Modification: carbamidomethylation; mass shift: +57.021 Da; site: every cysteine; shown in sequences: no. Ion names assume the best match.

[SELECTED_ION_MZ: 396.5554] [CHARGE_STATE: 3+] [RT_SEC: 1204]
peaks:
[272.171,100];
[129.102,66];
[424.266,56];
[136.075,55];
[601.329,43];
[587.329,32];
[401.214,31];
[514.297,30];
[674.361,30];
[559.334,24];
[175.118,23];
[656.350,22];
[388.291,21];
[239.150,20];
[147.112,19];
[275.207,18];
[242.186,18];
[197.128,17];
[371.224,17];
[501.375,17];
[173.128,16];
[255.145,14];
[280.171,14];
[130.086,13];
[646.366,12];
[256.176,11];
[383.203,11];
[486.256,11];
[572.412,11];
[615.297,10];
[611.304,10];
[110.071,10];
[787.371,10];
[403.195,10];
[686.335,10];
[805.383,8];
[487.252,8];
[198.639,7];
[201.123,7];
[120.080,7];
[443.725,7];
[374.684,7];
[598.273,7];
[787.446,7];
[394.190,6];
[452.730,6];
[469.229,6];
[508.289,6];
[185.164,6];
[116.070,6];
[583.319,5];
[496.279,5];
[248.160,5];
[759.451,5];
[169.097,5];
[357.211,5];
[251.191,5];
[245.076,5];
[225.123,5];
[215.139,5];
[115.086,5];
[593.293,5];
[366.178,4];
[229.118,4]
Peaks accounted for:
- 175.118: y1 +R
- 272.171: y2 +P
- 401.214: y3 +E
- 514.297: y4 +L
- 601.329: y5 +S
- 256.176: b2 +VR
- 424.266: b4 +PA
- 587.329: b5 +Y
- 674.361: b6 +S
- 787.446: b7 +L
- 255.145: y2-NH3
- 383.203: y3-H2O
- 583.319: y5-H2O
- 239.150: b2-NH3
- 120.080: b2-NH3²⁺
- 656.350: b6-H2O
- 559.334: a5
- 646.366: a6
- 759.451: a7
- 169.097: PA internal
- 173.128: SL-CO internal
- 201.123: SL internal
- 136.075: immonium Y
Peptide call: VRPAYSLEPR
Probability correct: 99%
Other contenders: none found
Mods: none
Elemental formula: C53H86N16O15
Calculated mass: 1186.6459 Da
Mass error: -1.2 ppm
Protein: RNA-binding protein 15 (RBM15, Q96T37)
Organism: Homo sapiens
Neutral mass: 1186.644 Da
Stretches of unproven order: V1-R2, P3-A4
Likely interfering peptide: KLDEEALLKK (3+, m/z 396.24): y1 147.112, b2 242.186, y2 275.207, b3 357.211, y3 388.291, b4 486.256, y4 501.375, y5 572.412, b5 615.297, b6 686.335

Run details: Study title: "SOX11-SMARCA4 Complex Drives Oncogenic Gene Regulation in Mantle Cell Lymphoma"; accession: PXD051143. Material from Homo sapiens was analysed. Recorded for this sample: strain: JVM2; material: nuclear protein extract; genotype: BioID2-SOX11 fusion; treatment: doxycycline 0.1 ug/mL and biotin 50 uM; time: 24 h; extract: streptavidin pull-down of biotinylated proteins. The peptides come from proteins digested with trypsin. Mass spectrometer Orbitrap Fusion Lumos, fragmentation HCD.